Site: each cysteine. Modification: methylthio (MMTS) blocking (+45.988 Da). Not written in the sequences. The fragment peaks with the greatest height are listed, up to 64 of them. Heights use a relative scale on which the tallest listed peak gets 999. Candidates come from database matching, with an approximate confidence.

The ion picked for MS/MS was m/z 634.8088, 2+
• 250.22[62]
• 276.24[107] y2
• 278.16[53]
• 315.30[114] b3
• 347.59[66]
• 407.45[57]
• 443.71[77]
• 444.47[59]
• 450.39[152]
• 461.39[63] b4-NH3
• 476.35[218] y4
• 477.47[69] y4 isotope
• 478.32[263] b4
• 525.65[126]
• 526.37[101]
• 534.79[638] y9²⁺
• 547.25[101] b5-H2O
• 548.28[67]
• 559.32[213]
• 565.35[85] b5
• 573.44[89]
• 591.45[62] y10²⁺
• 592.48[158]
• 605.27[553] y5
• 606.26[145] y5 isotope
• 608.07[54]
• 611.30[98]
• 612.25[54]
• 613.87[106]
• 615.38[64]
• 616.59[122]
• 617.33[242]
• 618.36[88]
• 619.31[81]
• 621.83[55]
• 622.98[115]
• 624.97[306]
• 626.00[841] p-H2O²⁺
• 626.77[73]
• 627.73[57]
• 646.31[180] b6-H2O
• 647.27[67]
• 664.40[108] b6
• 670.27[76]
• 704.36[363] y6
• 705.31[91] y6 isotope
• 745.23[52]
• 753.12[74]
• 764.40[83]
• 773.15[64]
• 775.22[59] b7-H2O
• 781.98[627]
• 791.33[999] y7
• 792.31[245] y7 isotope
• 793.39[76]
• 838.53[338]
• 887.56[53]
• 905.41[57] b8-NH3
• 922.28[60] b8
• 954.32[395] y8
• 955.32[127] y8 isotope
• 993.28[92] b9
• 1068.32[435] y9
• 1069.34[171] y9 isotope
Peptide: SLNYSVEEATR
Probability correct: 0.99
Close rivals: none in contention
PTMs: none
Elemental formula: C53H85N15O21
Calculated mass: 1267.6044 Da
Precursor error: -1.1 ppm
Backbone bonds with an ion: 9 of 10
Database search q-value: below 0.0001
Protein match: COP9 signalosome complex subunit 8 (BEMITA_LOCUS7625, A0A9P0F3Y9)
Taxon: Bemisia tabaci
Neutral mass: 1267.603 Da
Order taken from the database: T10-R11

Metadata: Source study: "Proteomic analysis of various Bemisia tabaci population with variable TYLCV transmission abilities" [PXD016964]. The sample originates from Bemisia tabaci. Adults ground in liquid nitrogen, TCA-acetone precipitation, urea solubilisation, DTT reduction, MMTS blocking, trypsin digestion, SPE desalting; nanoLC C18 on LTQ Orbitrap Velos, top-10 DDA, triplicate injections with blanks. Conditions of this sample: material: whole adult insects; medium: cotton seedlings. Enzymatic digestion was performed using trypsin. Instrument | LTQ Orbitrap Velos. The fragment scans are low resolution (about ±0.5 m/z).